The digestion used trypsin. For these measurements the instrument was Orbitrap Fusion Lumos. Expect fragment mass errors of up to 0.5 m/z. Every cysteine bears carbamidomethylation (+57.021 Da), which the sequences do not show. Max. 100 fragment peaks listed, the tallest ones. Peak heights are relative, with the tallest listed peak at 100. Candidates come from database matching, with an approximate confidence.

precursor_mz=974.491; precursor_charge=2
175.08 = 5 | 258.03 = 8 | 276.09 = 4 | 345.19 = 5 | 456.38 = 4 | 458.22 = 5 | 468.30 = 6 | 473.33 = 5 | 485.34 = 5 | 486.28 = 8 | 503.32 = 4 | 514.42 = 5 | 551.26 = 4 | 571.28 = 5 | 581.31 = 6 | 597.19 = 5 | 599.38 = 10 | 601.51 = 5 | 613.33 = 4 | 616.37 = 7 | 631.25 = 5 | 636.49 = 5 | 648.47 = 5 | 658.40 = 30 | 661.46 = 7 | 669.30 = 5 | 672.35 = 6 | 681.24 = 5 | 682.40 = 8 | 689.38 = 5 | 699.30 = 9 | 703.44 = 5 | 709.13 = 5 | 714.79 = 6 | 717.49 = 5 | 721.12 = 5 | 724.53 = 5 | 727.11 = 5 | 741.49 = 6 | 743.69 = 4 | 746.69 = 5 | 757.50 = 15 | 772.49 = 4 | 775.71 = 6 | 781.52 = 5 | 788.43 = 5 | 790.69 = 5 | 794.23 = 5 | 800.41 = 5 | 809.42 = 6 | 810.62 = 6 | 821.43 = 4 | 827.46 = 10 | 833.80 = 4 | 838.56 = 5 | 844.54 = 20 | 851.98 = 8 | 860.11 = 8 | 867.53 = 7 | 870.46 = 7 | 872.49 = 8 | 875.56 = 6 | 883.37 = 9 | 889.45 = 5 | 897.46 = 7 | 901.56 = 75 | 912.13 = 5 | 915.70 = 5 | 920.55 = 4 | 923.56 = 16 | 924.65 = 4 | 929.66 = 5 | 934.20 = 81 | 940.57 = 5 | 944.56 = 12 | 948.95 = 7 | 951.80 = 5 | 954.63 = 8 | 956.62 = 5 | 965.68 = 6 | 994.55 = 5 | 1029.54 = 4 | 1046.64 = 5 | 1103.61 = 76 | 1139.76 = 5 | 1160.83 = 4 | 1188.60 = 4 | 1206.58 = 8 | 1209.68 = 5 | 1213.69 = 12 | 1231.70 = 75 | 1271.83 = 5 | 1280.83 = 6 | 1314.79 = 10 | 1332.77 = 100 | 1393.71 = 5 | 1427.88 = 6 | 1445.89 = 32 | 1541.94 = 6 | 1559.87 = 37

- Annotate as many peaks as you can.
  y3+ +AVR 345.19 | y4+ +Q 473.33 | y5+ +Q 601.51 | y6+ +G 658.40 | y7+ +V 757.50 | y8+ +S 844.54 | y9+ +G 901.56 | y11+ +MA 1103.61 | y12+ +Q 1231.70 | y13+ +T 1332.77 | y14+ +L 1445.89 | y15+ +N 1559.87 | b3+ +GSM 276.09 | b5+ +LN 503.32 | b6+ +L 616.37 | b7+ +T 717.49 | y4-NH3+ 456.38 | y10-H2O+ 954.63 | y12-H2O+ 1213.69 | y13-H2O+ 1314.79 | y14-H2O+ 1427.88 | y15-H2O+ 1541.94 | b3-H2O+ 258.03 | b5-H2O+ 485.34 | b5-NH3+ 486.28 | b6-NH3+ 599.38 | b7-H2O+ 699.30 | b10-H2O+ 1029.54 | a7+ 689.38 | b8-H2O+ or y8-NH3+ 827.46

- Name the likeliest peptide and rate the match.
  GSMLNLTQMAGSVGQQAVR
Estimated confidence: 0.99

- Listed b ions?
  b3, b5, b6 and b7.

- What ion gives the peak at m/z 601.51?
  m/z 601.51 is y5+: the last 5 residues (QQAVR), charge 1+.